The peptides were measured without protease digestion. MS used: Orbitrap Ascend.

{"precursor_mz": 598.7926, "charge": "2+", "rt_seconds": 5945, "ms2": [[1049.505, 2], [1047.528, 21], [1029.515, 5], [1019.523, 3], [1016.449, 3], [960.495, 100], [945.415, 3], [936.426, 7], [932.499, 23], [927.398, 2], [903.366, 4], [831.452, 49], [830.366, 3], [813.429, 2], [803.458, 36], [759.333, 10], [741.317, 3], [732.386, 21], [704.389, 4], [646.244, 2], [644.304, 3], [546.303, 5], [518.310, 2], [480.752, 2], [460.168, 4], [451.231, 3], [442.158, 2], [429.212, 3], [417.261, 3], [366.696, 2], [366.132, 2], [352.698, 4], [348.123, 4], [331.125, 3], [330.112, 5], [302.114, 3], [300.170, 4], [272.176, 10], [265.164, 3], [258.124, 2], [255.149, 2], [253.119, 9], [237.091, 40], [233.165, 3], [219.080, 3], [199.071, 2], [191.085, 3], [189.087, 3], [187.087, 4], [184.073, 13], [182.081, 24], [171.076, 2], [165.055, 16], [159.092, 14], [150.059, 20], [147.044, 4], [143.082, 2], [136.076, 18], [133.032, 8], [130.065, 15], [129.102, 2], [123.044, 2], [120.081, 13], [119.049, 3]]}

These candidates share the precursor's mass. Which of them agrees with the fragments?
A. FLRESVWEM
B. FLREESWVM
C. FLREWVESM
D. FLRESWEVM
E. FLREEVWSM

Answer: C
How many b and y ions match? 6 for A, 6 for B, 13 for C, 6 for D and 9 for E.

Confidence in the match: very high, 99%
Peak annotations:
y1	150.06
y2	237.09
y3	366.13
y7	936.43
y8	1049.51
b3	417.26
b4	546.30
b5	732.39
b5(2+)	366.70
b6	831.45
b7	960.50
b7(2+)	480.75
b8	1047.53
y2-18	219.08
y3-18	348.12
b8-18	1029.52
a2	233.17
a4	518.31
a5	704.39
a6	803.46
a7	932.50
imm(F)	120.08
imm(W)	159.09
Probable second peptide in the scan: WIESQDWAY (2+), giving y1 182.08, y2 253.12, b2 300.17, b3 429.21, b5 644.30, b6 759.33, b7 945.42, b8 1016.45